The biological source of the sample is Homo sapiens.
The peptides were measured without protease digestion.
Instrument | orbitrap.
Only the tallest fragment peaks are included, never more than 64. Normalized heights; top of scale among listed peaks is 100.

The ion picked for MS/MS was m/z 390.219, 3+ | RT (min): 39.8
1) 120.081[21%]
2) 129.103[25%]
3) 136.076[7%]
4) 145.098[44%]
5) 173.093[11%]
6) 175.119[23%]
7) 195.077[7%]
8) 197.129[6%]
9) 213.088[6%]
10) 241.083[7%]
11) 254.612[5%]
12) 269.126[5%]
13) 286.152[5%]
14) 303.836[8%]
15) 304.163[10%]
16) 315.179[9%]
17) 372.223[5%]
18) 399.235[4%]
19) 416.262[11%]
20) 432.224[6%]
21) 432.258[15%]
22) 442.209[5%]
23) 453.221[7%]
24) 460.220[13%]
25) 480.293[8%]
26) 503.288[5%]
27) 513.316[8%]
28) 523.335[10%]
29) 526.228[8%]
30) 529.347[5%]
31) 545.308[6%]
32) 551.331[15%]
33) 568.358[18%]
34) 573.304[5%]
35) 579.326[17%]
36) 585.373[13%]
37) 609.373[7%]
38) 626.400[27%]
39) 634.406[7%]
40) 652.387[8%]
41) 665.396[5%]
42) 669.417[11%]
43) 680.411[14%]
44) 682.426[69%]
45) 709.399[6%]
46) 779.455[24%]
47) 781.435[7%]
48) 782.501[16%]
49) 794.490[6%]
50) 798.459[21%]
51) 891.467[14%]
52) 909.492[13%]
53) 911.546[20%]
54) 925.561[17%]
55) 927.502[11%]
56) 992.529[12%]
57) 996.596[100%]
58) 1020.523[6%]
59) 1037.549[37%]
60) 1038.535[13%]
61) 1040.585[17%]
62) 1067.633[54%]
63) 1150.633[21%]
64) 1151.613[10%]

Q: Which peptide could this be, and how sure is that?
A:
  QEERPIRQI (prob. 0.99)

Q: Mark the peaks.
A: b2-NH3 241.083, y3-NH3 399.235, y3 416.262, b4-NH3 526.228, y4 529.347, y5-NH3 609.373, y5 626.400, y6 782.501, b7 909.492, y7 911.546, b8-NH3 1020.523, b8 1037.549, y8 1040.585

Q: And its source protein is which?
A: Eukaryotic translation initiation factor 3 subunit K (EIF3K, Q9UBQ5), residues 94 to 102.

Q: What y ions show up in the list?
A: y3, y4, y5, y6, y7 and y8.